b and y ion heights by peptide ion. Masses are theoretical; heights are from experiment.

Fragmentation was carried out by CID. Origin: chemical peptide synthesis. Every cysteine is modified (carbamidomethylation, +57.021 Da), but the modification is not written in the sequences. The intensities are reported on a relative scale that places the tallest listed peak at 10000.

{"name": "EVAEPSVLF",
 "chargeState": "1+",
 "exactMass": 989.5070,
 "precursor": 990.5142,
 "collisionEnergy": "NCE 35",
 "mz": [429.198,526.251,562.324,613.283,691.366,712.351,762.403,825.435],
 "rel_int": [400,600,10000,700,1300,6802,1000,9600],
 "assignment": ["b4","b5","y5","b6","y6","b7","y7","b8"]}

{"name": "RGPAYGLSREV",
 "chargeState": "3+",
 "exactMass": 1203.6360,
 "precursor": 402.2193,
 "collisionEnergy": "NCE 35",
 "mz": [118.086,214.130,245.635,247.129,273.145,302.177,330.687,358.198,382.220,403.230,412.219,479.764,490.262,544.286,545.283,602.305,603.346,660.367,715.389],
 "rel_int": [200,100,500,200,600,4700,3201,5898,2900,200,600,1200,10000,3401,5601,4800,2900,1400,500],
 "assignment": ["y1","b2","y4^2+","y2","b5^2+","y5^2+","y6^2+","b7^2+","b4","y3","y7^2+","b9^2+","y4","b10^2+","b5","b6","y5","y6","b7"]}

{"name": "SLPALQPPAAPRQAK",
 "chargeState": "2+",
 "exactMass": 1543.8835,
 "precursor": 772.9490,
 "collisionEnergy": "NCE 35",
 "mz": [369.213,468.275,482.297,502.310,588.846,599.362,600.348,610.356,624.365,664.378,670.399,672.891,699.896,707.409,729.433,741.437,838.489,875.499,935.542,946.536,1063.601,1176.685,1344.775],
 "rel_int": [200,400,800,100,300,900,400,600,200,400,400,6299,200,300,300,700,500,100,10000,300,1100,100,100],
 "assignment": ["b4","y9^2+","b5","y4","y11^2+","y5","b12^2+","b6","y12^2+","b13^2+","y6","y13^2+","b14^2+","b7","y14^2+","y7","y8","b9","y9","b10","y10","y11","y13"]}

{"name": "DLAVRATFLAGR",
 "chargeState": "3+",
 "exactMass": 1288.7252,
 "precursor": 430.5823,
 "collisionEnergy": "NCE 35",
 "mz": [208.634,229.118,232.140,282.169,300.155,303.178,313.685,332.692,364.208,399.224,416.262,437.743,446.262,494.285,495.796,529.803,531.314,555.325,563.330,587.856,727.410,874.478],
 "rel_int": [200,2300,500,300,700,1200,200,100,400,400,1300,100,800,1000,2300,200,10000,100,600,300,200,200],
 "assignment": ["y4^2+","b2","y2","y5^2+","b3","y3","b6^2+","y6^2+","b7^2+","b4","y4","b8^2+","y8^2+","b9^2+","y9^2+","b10^2+","y10^2+","b5","y5","y11^2+","b7","b8"]}

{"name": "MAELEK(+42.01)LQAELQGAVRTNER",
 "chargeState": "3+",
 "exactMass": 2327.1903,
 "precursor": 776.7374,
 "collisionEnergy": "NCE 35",
 "mz": [304.162,332.127,338.180,387.714,423.233,445.212,451.744,515.773,519.252,528.773,572.315,574.254,636.836,672.355,675.353,713.866,736.384,742.377,744.360,792.926,827.429,857.444,877.979,905.480,942.500,985.502,999.042,1056.539,1063.564,1077.547,1099.082,1185.582,1298.666,1426.725],
 "rel_int": [200,1200,100,300,200,700,1200,700,100,100,800,700,2300,3999,100,100,8101,100,1500,7402,100,1500,7002,200,10000,900,7900,500,5498,300,2200,200,100,200],
 "assignment": ["y2","b3","y5^2+","y6^2+","y7^2+","b4","y8^2+","y9^2+","y4","b9^2+","y10^2+","b5","y11^2+","y12^2+","y5","b12^2+","y13^2+","b13^2+","b6","y14^2+","b15^2+","b7","y15^2+","b16^2+","y16^2+","b8","y17^2+","b9","y18^2+","b19^2+","y19^2+","b10","b11","b12"]}

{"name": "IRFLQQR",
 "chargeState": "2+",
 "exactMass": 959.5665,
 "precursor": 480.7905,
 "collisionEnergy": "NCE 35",
 "mz": [175.119,270.192,272.664,303.178,329.705,346.198,393.735,417.261,424.248,431.236,530.345,544.320,658.404,691.389,786.462,847.490],
 "rel_int": [3501,1700,300,1300,400,300,300,10000,1100,2000,2500,2200,2900,7798,3201,200],
 "assignment": ["y1","b2","y4^2+","y2","b5^2+","y5^2+","b6^2+","b3","y6^2+","y3","b4","y4","b5","y5","b6","y6"]}

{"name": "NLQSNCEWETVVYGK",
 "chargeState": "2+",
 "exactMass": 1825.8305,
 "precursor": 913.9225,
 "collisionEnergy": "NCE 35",
 "mz": [356.193,367.198,443.225,466.266,557.268,565.334,635.792,666.382,692.814,717.298,736.330,795.425,800.359,846.341,856.901,981.504,1032.420,1110.547,1161.463,1262.511,1270.577,1361.579,1384.620,1460.647,1471.652,1599.711,1623.711,1680.732],
 "rel_int": [1801,7900,700,10000,600,2100,100,4399,200,800,100,4299,6699,900,1200,4600,800,3401,1400,800,4299,3401,3701,4099,9102,1400,2000,200],
 "assignment": ["b3","y3","b4","y4","b5","y5","y10^2+","y6","y11^2+","b6","y12^2+","y7","y13^2+","b7","y14^2+","y8","b8","y9","b9","b10","y10","b11","y11","b12","y12","y13","b13","b14"]}

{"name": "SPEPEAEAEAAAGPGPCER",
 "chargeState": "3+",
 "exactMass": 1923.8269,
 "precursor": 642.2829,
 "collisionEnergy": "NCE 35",
 "mz": [281.126,309.637,314.135,358.163,386.674,422.193,457.711,464.192,493.230,540.230,557.751,561.245,593.269,611.267,618.266,693.309,715.319,740.310,757.831,772.341,806.357,811.347,843.378,870.878,914.415,940.389,1011.427,1082.464,1153.501,1210.522],
 "rel_int": [319,213,213,7340,3512,1277,319,106,319,426,532,2127,638,851,2021,213,10000,745,213,6171,532,319,1596,319,426,532,1170,745,1170,1916],
 "assignment": ["y4^2+","y5^2+","b3","y6^2+","y7^2+","y8^2+","y9^2+","y3","y10^2+","b5","y11^2+","y4","y12^2+","b6","y5","y14^2+","y6","b7","y15^2+","y7","y16^2+","b8","y8","y17^2+","y9","b9","b10","b11","b12","b13"]}

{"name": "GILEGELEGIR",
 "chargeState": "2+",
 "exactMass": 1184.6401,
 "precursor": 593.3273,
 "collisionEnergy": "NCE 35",
 "mz": [171.113,175.119,284.197,288.203,345.224,413.239,451.733,470.261,474.267,508.275,587.351,599.304,712.388,716.394,773.415,841.430,898.452,902.458,1011.536,1015.542],
 "rel_int": [200,600,1400,600,3899,2000,300,400,2600,10000,1700,300,1600,1200,7798,3000,600,4600,2600,1500],
 "assignment": ["b2","y1","b3","y2","y3","b4","y8^2+","b5","y4","y9^2+","y5","b6","b7","y6","y7","b8","b9","y8","b10","y9"]}

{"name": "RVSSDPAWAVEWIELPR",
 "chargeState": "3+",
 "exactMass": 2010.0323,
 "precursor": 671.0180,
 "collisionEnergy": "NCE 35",
 "mz": [272.172,273.138,314.195,357.182,385.256,407.235,450.222,471.756,485.741,514.298,521.290,535.275,545.268,556.809,599.796,627.382,642.321,649.848,685.367,692.836,713.358,749.378,791.407,813.462,834.923,870.441,878.439,899.437,918.968,942.504,970.474,1041.573,1069.542,1112.610,1198.585],
 "rel_int": [2800,500,100,200,2500,200,400,200,800,2400,300,1500,200,300,1100,1899,600,1801,200,1801,500,3401,400,4399,200,10000,200,500,200,1000,500,200,300,200,300],
 "assignment": ["y2","b5^2+","y5^2+","b7^2+","y3","y6^2+","b8^2+","y7^2+","b9^2+","y4","y8^2+","b10^2+","b5","y9^2+","b11^2+","y5","b6","y10^2+","y11^2+","b12^2+","b7","b13^2+","y13^2+","y6","y14^2+","b15^2+","y15^2+","b8","b16^2+","y7","b9","y8","b10","y9","b11"]}

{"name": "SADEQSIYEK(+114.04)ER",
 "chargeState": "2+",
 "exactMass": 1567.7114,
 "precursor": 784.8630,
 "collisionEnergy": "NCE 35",
 "mz": [274.103,304.162,403.146,519.764,531.205,546.299,583.794,618.237,633.286,648.315,675.342,697.807,705.828,731.321,741.347,838.405,894.384,951.489,1023.427,1038.521,1166.580,1265.564,1295.623,1394.607],
 "rel_int": [400,700,800,200,800,2300,1500,700,200,800,3601,200,1300,1600,500,10000,500,2300,600,4800,1600,400,100,500],
 "assignment": ["b3","y2","b4","y7^2+","b5","y3","y8^2+","b6","b10^2+","y9^2+","y4","b11^2+","y10^2+","b7","y11^2+","y5","b8","y6","b9","y7","y8","b10","y9","b11"]}

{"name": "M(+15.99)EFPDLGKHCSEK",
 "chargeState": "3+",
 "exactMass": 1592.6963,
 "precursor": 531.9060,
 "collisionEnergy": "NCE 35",
 "mz": [276.155,277.085,330.642,363.187,394.690,423.200,424.154,467.721,479.742,521.206,523.218,537.256,585.782,616.265,636.233,659.781,660.277,723.838,749.317,788.372,806.339,845.393,934.434],
 "rel_int": [200,1200,900,200,200,500,5298,600,6602,1000,3899,200,7100,100,1500,10000,2500,2100,300,200,200,200,200],
 "assignment": ["y2","b2","y5^2+","y3","y6^2+","y7^2+","b3","b8^2+","y8^2+","b4","y4","y9^2+","y10^2+","b10^2+","b5","b11^2+","y5","y12^2+","b6","y6","b7","y7","b8"]}

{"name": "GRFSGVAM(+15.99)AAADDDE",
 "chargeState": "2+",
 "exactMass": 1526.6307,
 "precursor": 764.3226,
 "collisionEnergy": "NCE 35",
 "mz": [263.087,361.198,378.114,447.219,448.230,482.737,493.141,505.252,518.256,564.178,575.769,604.320,633.283,635.216,675.357,690.796,706.253,822.393,853.288,893.430,924.325,964.467,1023.394,1035.504,1080.415,1150.531,1167.447,1265.558,1314.515,1380.585],
 "rel_int": [700,300,600,200,600,400,1801,400,700,3899,400,5498,1500,2600,3000,3601,3601,4800,2000,4800,3701,10000,200,6401,600,2100,300,900,500,100],
 "assignment": ["y2","b3","y3","b9^2+","b4","b10^2+","y4","b5","b11^2+","y5","b12^2+","b6","b13^2+","y6","b7","b14^2+","y7","b8","y8","b9","y9","b10","y10","b11","y11","b12","y12","b13","y13","b14"]}

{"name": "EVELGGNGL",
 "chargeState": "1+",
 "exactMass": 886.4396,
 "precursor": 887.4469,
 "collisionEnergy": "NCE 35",
 "mz": [358.161,417.209,471.245,528.266,530.293,585.288,659.336,699.331,756.352],
 "rel_int": [300,1300,600,1200,3301,800,3101,2200,10000],
 "assignment": ["b3","y5","b4","b5","y6","b6","y7","b7","b8"]}